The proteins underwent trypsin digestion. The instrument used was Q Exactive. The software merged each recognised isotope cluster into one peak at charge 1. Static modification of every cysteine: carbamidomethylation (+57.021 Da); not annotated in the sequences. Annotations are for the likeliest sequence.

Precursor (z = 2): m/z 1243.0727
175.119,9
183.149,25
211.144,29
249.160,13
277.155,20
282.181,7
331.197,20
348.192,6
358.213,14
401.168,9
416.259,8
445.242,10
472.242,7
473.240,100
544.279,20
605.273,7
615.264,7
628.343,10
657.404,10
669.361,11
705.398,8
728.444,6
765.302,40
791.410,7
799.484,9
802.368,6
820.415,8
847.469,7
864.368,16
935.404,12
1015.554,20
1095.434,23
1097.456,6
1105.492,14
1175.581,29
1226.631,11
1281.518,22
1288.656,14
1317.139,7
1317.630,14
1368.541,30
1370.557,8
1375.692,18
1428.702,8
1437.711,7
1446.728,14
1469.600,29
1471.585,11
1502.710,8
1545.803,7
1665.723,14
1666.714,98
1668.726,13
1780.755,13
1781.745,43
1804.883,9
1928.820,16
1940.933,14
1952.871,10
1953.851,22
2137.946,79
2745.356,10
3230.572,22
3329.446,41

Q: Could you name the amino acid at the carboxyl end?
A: Lysine [K].

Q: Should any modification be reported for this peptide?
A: No, none.

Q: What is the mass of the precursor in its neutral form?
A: Take the m/z, subtract 1.00728, multiply what remains by 2, and you get 2484.131 Da.

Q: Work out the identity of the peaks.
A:
331.197 → y3
605.273 → y5
765.302 → y6
864.368 → y7
935.404 → y8
1095.434 → y9
1281.518 → y10
1368.541 → y11
1469.600 → y12
1665.723 → y14
1780.755 → y15
2137.946 → y18
277.155 → b2
348.192 → b3
445.242 → b4
705.398 → b6
820.415 → b7
249.160 → a2
282.181 → internal LAP
358.213 → internal PLF
473.240 → internal PLFD
669.361 → internal PLFDPV

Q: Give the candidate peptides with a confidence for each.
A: YLAPLFDPVTSWCAVCCNPSK (confidence 99%)

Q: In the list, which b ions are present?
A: b2, b3, b4, b6 and b7.

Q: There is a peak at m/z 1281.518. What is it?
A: At m/z 1281.518: y10, corresponding to the last 10 residues (WCAVCCNPSK), charge 1+.

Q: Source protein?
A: Peptidase M16 C-terminal domain-containing protein (NEMVEDRAFT_v1g246739, A7SQB7), residues 996 to 1016.

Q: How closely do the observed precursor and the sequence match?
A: The calculated m/z equals 1243.0711; accordingly, the error equals +1.3 ppm.